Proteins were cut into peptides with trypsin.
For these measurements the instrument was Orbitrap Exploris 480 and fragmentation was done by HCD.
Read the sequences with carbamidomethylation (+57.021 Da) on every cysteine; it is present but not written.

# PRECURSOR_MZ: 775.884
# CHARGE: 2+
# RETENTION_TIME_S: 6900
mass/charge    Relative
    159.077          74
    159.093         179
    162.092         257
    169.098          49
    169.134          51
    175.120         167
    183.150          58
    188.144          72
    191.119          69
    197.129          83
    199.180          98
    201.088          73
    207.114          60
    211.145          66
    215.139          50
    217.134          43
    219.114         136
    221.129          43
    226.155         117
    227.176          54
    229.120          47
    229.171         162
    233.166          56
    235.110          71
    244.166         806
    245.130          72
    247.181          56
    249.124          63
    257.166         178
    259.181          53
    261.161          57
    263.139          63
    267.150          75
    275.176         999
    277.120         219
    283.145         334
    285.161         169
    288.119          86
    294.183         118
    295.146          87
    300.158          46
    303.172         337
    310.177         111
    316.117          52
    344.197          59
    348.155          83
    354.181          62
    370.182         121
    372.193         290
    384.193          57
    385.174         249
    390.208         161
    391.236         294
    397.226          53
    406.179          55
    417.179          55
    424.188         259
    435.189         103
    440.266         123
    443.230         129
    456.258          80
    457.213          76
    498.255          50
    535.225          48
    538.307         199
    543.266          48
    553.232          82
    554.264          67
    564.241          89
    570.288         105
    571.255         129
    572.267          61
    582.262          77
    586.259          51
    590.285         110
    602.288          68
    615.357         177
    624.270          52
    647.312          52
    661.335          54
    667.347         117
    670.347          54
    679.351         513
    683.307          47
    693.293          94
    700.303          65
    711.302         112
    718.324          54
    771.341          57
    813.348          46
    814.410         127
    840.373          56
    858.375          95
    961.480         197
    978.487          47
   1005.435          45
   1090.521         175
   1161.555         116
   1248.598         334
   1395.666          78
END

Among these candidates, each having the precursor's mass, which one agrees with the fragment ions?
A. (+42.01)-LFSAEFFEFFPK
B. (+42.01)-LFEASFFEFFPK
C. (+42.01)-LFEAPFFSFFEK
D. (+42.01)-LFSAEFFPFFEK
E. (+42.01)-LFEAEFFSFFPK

A: (+42.01)-LFSAEFFEFFPK.

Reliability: highly likely, 85%
Explained peaks: 275.176 -> a2; 244.166 -> y2; 303.172 -> b2; 1248.598 -> y10; 391.236 -> y3; 372.193 -> b3-H2O; 424.188 -> internal EFF; 538.307 -> y4; 961.480 -> y7; 1090.521 -> y8; 285.161 -> b2-H2O; 390.208 -> b3; 571.255 -> internal FFEF; 443.230 -> b4-H2O; 814.410 -> y6; 226.155 -> y2-H2O; 667.347 -> y5; 1161.555 -> y9; 590.285 -> b5; 435.189 -> internal FSAE; 288.119 -> internal SAE; 348.155 -> internal AEF; 553.232 -> internal EFFE; 1395.666 -> y11; 572.267 -> b5-H2O; 406.179 -> internal EFF-H2O